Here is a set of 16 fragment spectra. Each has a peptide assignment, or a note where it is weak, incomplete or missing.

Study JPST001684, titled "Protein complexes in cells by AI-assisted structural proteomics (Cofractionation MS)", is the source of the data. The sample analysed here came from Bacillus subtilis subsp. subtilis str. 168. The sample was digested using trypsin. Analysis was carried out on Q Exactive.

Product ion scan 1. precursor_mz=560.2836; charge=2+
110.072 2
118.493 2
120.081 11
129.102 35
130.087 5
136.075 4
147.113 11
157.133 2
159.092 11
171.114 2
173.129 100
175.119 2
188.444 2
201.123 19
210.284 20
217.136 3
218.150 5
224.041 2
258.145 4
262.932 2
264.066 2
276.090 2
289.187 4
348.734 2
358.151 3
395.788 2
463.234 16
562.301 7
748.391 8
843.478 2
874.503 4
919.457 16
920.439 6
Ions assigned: 173.13 -> a(2)+; 129.10 -> y(1)-H2O+; 201.12 -> b(2)+; 463.23 -> y(4)+; 919.46 -> y(8)+; 147.11 -> y(1)+; 159.09 -> W immonium; 748.39 -> y(6)+; 562.30 -> y(5)+; 130.09 -> y(1)-NH3+; 218.15 -> y(2)+; 289.19 -> y(3)+; 258.15 -> b(3)+; 358.15 -> GNW internal; 171.11 -> LG internal
ID: SLGNWVC[+71.0371]AAK, high

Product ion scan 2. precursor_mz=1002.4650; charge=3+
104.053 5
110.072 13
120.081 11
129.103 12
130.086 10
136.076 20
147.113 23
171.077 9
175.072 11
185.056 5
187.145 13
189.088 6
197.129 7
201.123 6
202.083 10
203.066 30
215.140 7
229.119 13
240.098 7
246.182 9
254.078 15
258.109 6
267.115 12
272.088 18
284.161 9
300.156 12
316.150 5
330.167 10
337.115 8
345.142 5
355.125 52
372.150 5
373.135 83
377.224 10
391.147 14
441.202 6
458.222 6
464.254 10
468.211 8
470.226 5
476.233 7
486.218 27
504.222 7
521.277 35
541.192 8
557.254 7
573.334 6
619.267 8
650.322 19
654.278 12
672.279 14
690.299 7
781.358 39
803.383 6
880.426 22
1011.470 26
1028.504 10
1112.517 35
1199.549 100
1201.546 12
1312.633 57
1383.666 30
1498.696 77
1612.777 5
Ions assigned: no ion series assigned
ID: no reliable match

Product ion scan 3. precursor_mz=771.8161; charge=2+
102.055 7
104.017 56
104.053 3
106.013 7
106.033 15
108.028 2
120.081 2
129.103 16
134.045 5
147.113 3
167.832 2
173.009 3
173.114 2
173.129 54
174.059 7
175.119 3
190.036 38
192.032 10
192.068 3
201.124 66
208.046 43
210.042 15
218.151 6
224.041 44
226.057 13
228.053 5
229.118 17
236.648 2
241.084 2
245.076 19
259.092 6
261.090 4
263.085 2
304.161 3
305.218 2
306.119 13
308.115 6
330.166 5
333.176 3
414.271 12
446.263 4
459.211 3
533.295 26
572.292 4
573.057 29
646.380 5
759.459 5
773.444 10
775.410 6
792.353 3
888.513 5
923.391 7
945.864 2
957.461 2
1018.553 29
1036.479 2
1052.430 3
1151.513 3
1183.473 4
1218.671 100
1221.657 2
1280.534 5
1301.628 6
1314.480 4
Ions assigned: 201.12 -> a(2)+; 245.08 -> y(2)-H2O+; 229.12 -> b(2)+; 923.39 -> b(7)+; 102.06 -> E immonium; 134.05 -> y(1)+; 1280.53 -> b(10)+; 1183.47 -> y(9)+; 104.05 -> M immonium; 1151.51 -> b(9)+; 263.09 -> y(2)+; 1036.48 -> b(8)+
ID: DIMEYRDLDEED, moderate

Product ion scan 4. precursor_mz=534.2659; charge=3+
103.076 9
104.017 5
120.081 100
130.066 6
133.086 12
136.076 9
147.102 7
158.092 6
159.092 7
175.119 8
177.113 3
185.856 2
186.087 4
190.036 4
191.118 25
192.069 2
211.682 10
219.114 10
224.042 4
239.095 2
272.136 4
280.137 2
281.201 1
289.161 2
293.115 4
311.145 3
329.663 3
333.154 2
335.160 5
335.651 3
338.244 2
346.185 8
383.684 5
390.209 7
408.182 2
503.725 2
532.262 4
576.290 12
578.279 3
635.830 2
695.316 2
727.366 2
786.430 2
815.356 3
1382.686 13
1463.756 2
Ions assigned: 120.08 -> F immonium; 191.12 -> a(2)+; 1382.69 -> y(11)+; 576.29 -> y(4)+; 219.11 -> b(2)+; 175.12 -> y(1)+; 159.09 -> W immonium; 390.21 -> y(3)+; 158.09 -> y(1)-NH3+; 186.09 -> AN internal; 272.14 -> y(2)-NH3+; 815.36 -> b(7)+; 727.37 -> y(12)++; 289.16 -> y(2)+; 333.15 -> b(3)+; 786.43 -> y(6)+; 280.14 -> y(4)-NH3++
ID: FANAIFEPLWTNR with a sodium ion in place of a proton (+21.982 Da) (unlocalised), high

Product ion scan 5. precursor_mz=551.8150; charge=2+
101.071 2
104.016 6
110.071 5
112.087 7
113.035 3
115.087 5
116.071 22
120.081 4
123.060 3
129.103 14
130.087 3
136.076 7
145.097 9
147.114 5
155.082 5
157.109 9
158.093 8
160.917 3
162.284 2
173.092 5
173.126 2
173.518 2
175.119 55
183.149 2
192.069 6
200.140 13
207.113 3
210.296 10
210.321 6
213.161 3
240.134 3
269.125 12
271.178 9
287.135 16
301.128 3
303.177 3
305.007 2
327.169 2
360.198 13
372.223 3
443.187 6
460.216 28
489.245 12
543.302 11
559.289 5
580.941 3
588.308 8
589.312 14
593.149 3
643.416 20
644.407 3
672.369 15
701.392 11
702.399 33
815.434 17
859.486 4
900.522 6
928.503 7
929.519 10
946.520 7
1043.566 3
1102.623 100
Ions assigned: 1102.62 -> precursor+; 175.12 -> y(1)+; 460.22 -> b(4)+; 643.42 -> y(5)+; 815.43 -> b(7)+; 672.37 -> b(6)+; 543.30 -> precursor-NH3++; 157.11 -> y(1)-H2O+; 271.18 -> y(2)-NH3+; 158.09 -> y(1)-NH3+; 112.09 -> R-NH3 immonium; 946.52 -> y(8)+; 928.50 -> b(8)+; 443.19 -> b(4)-NH3+; 900.52 -> a(8)+; 559.29 -> b(5)+; 859.49 -> y(7)+
ID: RSTDVLE[Methyl]IR, high
Share of listed intensity explained: 51%
Bonds covered: 7 of 8
Order not shown by the fragments: T3-D4

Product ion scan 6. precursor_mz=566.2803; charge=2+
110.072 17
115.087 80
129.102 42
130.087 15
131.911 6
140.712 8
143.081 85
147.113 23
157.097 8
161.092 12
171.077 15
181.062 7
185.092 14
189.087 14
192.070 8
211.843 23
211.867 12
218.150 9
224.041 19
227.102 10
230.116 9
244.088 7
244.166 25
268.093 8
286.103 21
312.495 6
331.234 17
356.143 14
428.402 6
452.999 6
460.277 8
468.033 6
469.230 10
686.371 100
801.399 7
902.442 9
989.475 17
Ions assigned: 686.37 -> y(6)+; 143.08 -> b(2)+; 115.09 -> a(2)+; 129.10 -> y(1)-H2O+; 147.11 -> y(1)+; 331.23 -> y(3)+; 989.48 -> y(9)+; 130.09 -> y(1)-NH3+; 171.08 -> ST-H2O internal; 356.14 -> PEE internal; 189.09 -> ST internal; 161.09 -> ST-CO internal; 227.10 -> PE internal; 469.23 -> PEEL internal; 230.12 -> b(3)+; 902.44 -> y(8)+; 218.15 -> y(2)+; 460.28 -> y(4)+; 801.40 -> y(7)+
ID: AASTDPEELAK, very high
Share of listed intensity explained: 70%
Bonds covered: 8 of 10
Order not shown by the fragments: P6-E7

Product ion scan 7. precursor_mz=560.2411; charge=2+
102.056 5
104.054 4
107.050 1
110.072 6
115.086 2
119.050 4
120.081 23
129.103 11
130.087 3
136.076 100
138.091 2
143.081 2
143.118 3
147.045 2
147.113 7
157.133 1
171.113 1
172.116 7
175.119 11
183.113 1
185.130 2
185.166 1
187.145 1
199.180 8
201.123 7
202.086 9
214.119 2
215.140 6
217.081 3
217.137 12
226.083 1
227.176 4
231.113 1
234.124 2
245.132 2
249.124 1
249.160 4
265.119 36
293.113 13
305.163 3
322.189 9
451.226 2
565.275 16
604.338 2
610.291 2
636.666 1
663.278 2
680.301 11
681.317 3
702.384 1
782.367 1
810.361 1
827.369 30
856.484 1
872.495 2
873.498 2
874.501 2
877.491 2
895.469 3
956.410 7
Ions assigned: 136.08 -> Y immonium; 265.12 -> a(2)+; 827.37 -> y(6)+; 120.08 -> F immonium; 565.28 -> y(4)+; 293.11 -> b(2)+; 680.30 -> y(5)+; 175.12 -> y(1)+; 322.19 -> y(2)+; 956.41 -> y(7)+; 102.06 -> E immonium; 305.16 -> y(2)-NH3+; 663.28 -> y(5)-NH3+; 451.23 -> y(3)+
ID: YEFN[Deamidated]NEFR, very high
Share of listed intensity explained: 64%
Bonds covered: 7 of 7
Order not shown by the fragments: none

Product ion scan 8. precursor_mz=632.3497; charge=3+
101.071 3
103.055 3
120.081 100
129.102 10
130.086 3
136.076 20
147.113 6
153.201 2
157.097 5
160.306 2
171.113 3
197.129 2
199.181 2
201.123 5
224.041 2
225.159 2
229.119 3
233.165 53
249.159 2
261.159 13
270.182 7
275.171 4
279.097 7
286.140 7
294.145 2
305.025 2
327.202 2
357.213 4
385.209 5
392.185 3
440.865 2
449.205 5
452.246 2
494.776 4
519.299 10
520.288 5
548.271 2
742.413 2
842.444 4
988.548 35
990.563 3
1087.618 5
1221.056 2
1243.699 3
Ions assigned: 120.08 -> F immonium; 233.17 -> a(2)+; 988.55 -> y(8)+; 136.08 -> Y immonium; 261.16 -> b(2)+; 519.30 -> y(4)+; 129.10 -> y(1)-H2O+; 286.14 -> DIG internal; 270.18 -> IGV internal; 279.10 -> YD internal; 147.11 -> y(1)+; 449.21 -> YDIG internal; 1087.62 -> y(9)+; 201.12 -> DI-CO internal; 385.21 -> DIGV internal; 157.10 -> GV internal; 275.17 -> y(2)+; 494.78 -> y(8)++; 1243.70 -> y(11)+; 130.09 -> y(1)-NH3+; 171.11 -> IG internal; 101.07 -> Q immonium; 229.12 -> DI internal; 197.13 -> VP internal; 327.20 -> PTK internal
ID: FLYDIGVVPTKE[Methyl]PFQK, very low

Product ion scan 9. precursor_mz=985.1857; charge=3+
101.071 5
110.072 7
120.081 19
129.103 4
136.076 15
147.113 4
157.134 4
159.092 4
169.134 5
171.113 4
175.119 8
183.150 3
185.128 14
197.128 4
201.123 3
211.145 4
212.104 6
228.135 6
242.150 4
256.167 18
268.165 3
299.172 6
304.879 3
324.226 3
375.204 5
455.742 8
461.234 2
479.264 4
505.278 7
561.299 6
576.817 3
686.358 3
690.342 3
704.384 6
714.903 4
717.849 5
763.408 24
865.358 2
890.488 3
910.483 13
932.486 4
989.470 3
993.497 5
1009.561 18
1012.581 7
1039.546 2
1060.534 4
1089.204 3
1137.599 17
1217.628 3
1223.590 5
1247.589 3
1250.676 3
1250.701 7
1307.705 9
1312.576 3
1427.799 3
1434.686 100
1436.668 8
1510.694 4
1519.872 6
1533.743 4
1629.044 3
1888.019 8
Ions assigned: 1434.69 -> y(12)+; 763.41 -> b(7)+; 120.08 -> F immonium; 1009.56 -> b(9)+; 1137.60 -> b(10)+; 910.48 -> b(8)+; 1307.71 -> b(12)+; 175.12 -> y(1)+; 455.74 -> b(8)++; 1250.70 -> b(11)+; 505.28 -> b(9)++; 110.07 -> H immonium; 212.10 -> PN internal; 299.17 -> LQG internal; 1519.87 -> b(14)+; 228.14 -> VQ internal; 561.30 -> y(5)+; 1223.59 -> y(10)+; 169.13 -> VP-CO internal; 717.85 -> y(12)++; 375.20 -> FVQ internal; 993.50 -> y(8)+; 101.07 -> Q immonium; 242.15 -> LQ internal; 197.13 -> VP internal; 159.09 -> W immonium; 479.26 -> b(4)+; 171.11 -> IG internal; 1533.74 -> y(13)+; 201.12 -> TV internal; 690.34 -> y(6)+
ID: HVELQGVFVQIGLVPNTEW[Trp->Kynurenin]LEGTVER, high
Share of listed intensity explained: 68%
Bonds covered: 14 of 25
Order not shown by the fragments: H1-L4, Q5-V7, P15-N16, T17-E18, W19-L20, G22-E25

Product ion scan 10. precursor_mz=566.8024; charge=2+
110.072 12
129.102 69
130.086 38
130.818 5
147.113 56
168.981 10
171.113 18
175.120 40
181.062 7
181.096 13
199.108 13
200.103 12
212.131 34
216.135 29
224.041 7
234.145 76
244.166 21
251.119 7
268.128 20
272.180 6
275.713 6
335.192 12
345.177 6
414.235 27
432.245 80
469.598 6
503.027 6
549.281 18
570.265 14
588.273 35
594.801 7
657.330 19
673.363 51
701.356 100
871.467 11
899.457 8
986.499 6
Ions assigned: 701.36 -> b(6)+; 432.25 -> y(4)+; 234.15 -> y(2)+; 129.10 -> y(1)-H2O+; 147.11 -> y(1)+; 673.36 -> a(6)+; 130.09 -> y(1)-NH3+; 588.27 -> b(5)+; 216.14 -> y(2)-H2O+; 414.24 -> y(4)-H2O+; 171.11 -> PT-CO internal; 570.27 -> b(5)-H2O+; 181.10 -> PT-H2O internal; 199.11 -> PT internal; 335.19 -> y(3)+; 871.47 -> a(8)+; 899.46 -> b(8)+
ID: DRNTTIPTSK, very high
Share of listed intensity explained: 72%
Bonds covered: 5 of 9
Order not shown by the fragments: D1-T5

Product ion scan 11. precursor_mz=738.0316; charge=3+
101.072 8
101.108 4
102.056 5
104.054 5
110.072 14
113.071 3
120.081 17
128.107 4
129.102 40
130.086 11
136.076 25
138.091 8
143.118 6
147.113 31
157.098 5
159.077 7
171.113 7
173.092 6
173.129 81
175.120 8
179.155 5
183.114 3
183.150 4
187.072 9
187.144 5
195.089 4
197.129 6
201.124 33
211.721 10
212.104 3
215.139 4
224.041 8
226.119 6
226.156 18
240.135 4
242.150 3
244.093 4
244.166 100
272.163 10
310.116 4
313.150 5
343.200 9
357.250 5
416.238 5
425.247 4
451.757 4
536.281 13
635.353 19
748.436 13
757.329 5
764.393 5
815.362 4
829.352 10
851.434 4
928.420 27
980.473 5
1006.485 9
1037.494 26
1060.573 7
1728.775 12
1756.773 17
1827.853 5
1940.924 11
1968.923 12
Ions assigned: 244.17 -> y(2)+; 173.13 -> a(2)+; 129.10 -> y(1)-H2O+; 201.12 -> b(2)+; 147.11 -> y(1)+; 136.08 -> Y immonium; 226.16 -> y(2)-H2O+; 1756.77 -> b(16)+; 1728.78 -> a(16)+; 1968.92 -> b(18)+; 130.09 -> y(1)-NH3+; 1940.92 -> y(17)+; 272.16 -> b(3)+; 343.20 -> b(4)+; 1006.49 -> y(18)++; 101.07 -> Q immonium; 171.11 -> VA internal; 143.12 -> VA-CO internal; 102.06 -> E immonium; 357.25 -> y(3)+; 101.11 -> K immonium; 242.15 -> VAA internal; 183.11 -> b(2)-H2O+
ID: TVAAILENYQQEDGSVVIPK with a calcium ion in place of two protons (+37.947 Da); the site is not settled, low

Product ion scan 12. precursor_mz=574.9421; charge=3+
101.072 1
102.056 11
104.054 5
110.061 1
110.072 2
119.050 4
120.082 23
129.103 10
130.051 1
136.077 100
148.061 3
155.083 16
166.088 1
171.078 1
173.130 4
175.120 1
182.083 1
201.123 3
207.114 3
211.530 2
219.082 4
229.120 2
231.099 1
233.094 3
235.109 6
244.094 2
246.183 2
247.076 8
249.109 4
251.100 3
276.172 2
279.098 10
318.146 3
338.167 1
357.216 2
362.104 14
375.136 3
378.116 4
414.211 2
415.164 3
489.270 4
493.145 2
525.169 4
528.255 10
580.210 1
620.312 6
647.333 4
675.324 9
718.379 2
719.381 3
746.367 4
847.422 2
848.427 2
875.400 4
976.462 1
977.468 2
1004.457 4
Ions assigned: 120.08 -> F immonium; 102.06 -> E immonium; 528.26 -> b(4)+; 129.10 -> y(1)-H2O+; 675.32 -> b(5)+; 620.31 -> y(5)+; 104.05 -> M immonium; 746.37 -> b(6)+; 647.33 -> a(5)+; 1004.46 -> b(8)+; 875.40 -> b(7)+; 489.27 -> y(4)+; 719.38 -> y(6)+; 375.14 -> MN[Deamidated]Q internal; 246.18 -> y(2)+; 357.22 -> y(3)-NH3+; 414.21 -> b(3)+; 977.47 -> y(8)+; 848.43 -> y(7)+; 101.07 -> Q immonium; 338.17 -> b(5)++; 976.46 -> a(8)+
ID: RQENFAEEVMN[Deamidated]QVK, moderate; alternatively RQENFAEEVMNQ[Deamidated]VK, very low
The peaks do not settle the modification site.

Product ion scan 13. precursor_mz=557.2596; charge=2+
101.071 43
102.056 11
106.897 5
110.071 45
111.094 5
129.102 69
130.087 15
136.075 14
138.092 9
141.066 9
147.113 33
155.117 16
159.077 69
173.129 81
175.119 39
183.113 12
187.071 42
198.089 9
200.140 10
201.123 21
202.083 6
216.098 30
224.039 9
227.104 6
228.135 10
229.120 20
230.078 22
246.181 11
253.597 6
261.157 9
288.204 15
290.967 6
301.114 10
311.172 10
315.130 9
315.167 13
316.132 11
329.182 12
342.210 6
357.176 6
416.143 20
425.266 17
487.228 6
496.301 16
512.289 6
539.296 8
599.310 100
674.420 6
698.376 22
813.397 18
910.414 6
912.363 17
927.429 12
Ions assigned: 599.31 -> y(5)+; 159.08 -> a(2)+; 110.07 -> H immonium; 187.07 -> b(2)+; 175.12 -> y(1)+; 230.08 -> ND internal; 698.38 -> y(6)+; 416.14 -> b(4)+; 813.40 -> y(7)+; 425.27 -> y(3)+; 496.30 -> y(4)+; 288.20 -> y(2)+; 301.11 -> b(3)+; 910.41 -> y(8)-NH3+; 202.08 -> ND-CO internal
ID: DANDVCAHIR, high

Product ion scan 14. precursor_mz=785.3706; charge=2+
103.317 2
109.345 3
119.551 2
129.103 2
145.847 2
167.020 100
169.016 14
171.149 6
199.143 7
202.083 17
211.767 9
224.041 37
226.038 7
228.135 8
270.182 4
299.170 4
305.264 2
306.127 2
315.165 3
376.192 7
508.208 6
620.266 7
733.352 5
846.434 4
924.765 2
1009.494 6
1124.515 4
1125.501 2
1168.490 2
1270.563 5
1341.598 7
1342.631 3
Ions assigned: 228.14 -> b(2)+; 620.27 -> y(6)+; 1341.60 -> y(12)+; 376.19 -> y(4)+; 1009.49 -> y(9)+; 733.35 -> y(7)+; 1270.56 -> y(11)+; 846.43 -> y(8)+; 299.17 -> b(3)+
ID: INASC[+71.0371]YLIEDGSGR as its M+1 isotope, high

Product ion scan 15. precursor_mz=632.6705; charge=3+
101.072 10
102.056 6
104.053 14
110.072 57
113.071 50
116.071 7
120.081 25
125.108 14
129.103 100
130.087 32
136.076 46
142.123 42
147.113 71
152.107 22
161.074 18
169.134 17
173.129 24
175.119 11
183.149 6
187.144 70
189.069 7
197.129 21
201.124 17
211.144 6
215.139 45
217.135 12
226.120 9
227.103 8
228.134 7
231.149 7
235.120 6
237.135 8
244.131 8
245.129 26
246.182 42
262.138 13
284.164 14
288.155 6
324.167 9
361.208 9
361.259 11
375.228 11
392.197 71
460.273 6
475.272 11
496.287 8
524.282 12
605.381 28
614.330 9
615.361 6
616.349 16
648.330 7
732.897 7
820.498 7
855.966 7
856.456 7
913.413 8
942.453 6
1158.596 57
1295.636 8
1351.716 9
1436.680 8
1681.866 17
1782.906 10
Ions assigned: 129.10 -> y(1)-H2O+; 147.11 -> y(1)+; 187.14 -> a(2)+; 1158.60 -> y(10)+; 110.07 -> H immonium; 215.14 -> b(2)+; 246.18 -> y(2)+; 130.09 -> y(1)-NH3+; 197.13 -> b(2)-H2O+; 1681.87 -> y(15)+; 284.16 -> b(3)-H2O+; 1782.91 -> y(16)+; 361.21 -> y(3)+; 324.17 -> SVH internal; 648.33 -> y(11)++; 460.27 -> y(4)+; 288.16 -> y(5)++
ID: LTSISVHPE[Methyl]LSE[Methyl]DVDVK, low; alternatively LTSISVHPE[Methyl]LSED[Methyl]VDVK, very low; alternatively LTSISVHPELSE[Methyl]D[Methyl]VDVK, very low
The peaks do not settle the modification site.

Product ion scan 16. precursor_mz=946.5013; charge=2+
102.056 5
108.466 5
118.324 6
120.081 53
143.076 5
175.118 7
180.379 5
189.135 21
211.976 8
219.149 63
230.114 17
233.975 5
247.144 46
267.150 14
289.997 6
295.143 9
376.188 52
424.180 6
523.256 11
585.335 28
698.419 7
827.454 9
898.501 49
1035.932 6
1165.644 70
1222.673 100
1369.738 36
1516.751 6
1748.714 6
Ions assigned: 1222.67 -> y(12)+; 1165.64 -> y(11)+; 219.15 -> a(2)+; 120.08 -> F immonium; 376.19 -> b(3)+; 898.50 -> y(8)+; 247.14 -> b(2)+; 1369.74 -> y(13)+; 585.34 -> y(5)+; 189.14 -> y(1)+; 267.15 -> FF-CO internal; 523.26 -> b(4)+; 295.14 -> FF internal; 827.45 -> y(7)+; 698.42 -> y(6)+; 102.06 -> E immonium
ID: FVEFFGPGIAELPLADR[Methyl], low; alternatively FVEFFGPGIAELPLAD[Methyl]R, low
The peaks do not settle the modification site.